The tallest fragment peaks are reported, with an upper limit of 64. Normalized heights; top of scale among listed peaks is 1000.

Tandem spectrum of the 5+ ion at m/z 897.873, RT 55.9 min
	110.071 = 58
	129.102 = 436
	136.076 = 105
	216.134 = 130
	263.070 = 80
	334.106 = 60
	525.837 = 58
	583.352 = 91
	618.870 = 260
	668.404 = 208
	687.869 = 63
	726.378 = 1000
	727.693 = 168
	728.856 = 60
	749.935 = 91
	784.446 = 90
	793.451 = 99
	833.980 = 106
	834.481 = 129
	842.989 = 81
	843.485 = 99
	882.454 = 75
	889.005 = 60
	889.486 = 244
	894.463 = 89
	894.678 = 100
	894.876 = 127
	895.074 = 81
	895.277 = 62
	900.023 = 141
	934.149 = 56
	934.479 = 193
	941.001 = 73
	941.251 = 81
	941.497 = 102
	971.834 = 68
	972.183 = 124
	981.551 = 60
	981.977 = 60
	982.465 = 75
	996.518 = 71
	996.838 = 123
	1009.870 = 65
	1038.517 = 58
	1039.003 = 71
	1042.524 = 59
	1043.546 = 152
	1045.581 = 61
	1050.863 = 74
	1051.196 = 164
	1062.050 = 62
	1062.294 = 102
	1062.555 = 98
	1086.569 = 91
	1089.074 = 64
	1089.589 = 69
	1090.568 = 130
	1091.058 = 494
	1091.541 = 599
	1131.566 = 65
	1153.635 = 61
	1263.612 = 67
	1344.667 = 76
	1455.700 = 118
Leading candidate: KLEVRTPLIDAVYSVLYESKPPMEALAELMTRDPRPELD [fairly high]
Modifications: none
Matched intensity: 42%
Backbone bonds with an ion: 12 of 38
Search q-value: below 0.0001
Protein's organism: Akkermansia muciniphila
Measured neutral mass: 4484.329 Da
Marked peaks: 726.378 [y(6)], 618.870 [b(11)++], 668.404 [b(12)++], 934.479 [y(24)+++], 727.693 [y(19)+++], 1051.196 [y(27)+++ M+1], 216.134 [int. SK], 834.481 [b(15)-NH3++], 833.980 [b(15)-H2O++], 136.076 [Imm-Y], 843.485 [b(15)++ M+1], 793.451 [b(14)++], 749.935 [b(13)++], 583.352 [b(10)++], 784.446 [b(14)-H2O++], 894.463 [p-NH3^5], 842.989 [b(15)++], 1344.667 [y(23)++], 1050.863 [y(27)+++], 996.518 [y(26)+++], 1045.581 [b(18)++], 1042.524 [y(18)++], 525.837 [b(9)++]

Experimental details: Sample from Akkermansia muciniphila ATCC BAA-835. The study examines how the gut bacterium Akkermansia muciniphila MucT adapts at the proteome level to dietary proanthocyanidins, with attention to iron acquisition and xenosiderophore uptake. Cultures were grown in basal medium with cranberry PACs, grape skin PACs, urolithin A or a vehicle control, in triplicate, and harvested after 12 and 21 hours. Experimental condition: strain: MucT (ATCC BAA-835); material: cells; medium: basal medium; treatment: vehicle control; time: 21 h. The protease here was trypsin. MS2 spectra: HCD, acquired on Orbitrap Exploris 480.